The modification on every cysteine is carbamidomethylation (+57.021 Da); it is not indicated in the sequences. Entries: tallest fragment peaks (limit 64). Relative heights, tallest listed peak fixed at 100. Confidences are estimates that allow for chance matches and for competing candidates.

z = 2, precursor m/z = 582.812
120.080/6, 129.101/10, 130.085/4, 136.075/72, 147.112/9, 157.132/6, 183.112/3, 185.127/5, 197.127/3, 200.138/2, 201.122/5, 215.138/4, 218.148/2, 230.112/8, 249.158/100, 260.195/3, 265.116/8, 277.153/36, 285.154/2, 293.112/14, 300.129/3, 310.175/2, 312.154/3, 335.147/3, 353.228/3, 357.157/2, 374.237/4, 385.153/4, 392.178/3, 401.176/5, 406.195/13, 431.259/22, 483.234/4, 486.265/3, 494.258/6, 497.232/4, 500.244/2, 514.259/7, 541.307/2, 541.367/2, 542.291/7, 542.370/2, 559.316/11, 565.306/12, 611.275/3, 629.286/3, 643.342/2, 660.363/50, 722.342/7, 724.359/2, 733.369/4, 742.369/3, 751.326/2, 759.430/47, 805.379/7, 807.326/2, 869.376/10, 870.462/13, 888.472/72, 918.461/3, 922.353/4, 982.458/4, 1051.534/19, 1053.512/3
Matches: {"LYEVTQGNIK": "almost certain, 99%"}
Modifications: none; Monoisotopic mass: 1163.6186 Da; Intensity explained: 79%; Bonds covered: 9 of 9; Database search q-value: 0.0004; From protein: Replicative DNA helicase (Fjoh_0041, A5FNY6); Measured neutral mass: 1163.609 Da
Peak identities: {"y1 +K": 147.11, "y2 +I": 260.20, "y3 +N": 374.24, "y4 +G": 431.26, "y5 +Q": 559.32, "y6 +T": 660.36, "y7 +V": 759.43, "y8 +E": 888.47, "y9 +Y": 1051.53, "b2 +LY": 277.15, "b3 +E": 406.20, "y1-H2O": 129.10, "y1-NH3": 130.09, "y5-NH3": 542.29, "y6-NH3": 643.34, "y8-H2O": 870.46, "a2": 249.16, "int VT-H2O": 183.11, "int VT": 201.12, "int TQ": 230.11, "int YE-CO": 265.12, "int GNI": 285.15, "int YE": 293.11, "int QGN": 300.13, "int YEV": 392.18, "int TQGN": 401.18, "immonium Y": 136.08}

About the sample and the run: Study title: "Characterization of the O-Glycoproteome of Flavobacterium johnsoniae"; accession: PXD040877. The origin of the sample is Flavobacterium johnsoniae UW101. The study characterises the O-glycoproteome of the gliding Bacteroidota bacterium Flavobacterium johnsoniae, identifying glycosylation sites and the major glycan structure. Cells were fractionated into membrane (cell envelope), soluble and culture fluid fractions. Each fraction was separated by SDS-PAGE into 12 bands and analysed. Experimental condition: strain: UW101; material: soluble fraction; extract: SDS-PAGE gel bands, trypsin digest. The proteins were cleaved with trypsin. Data acquired on Orbitrap Fusion Lumos.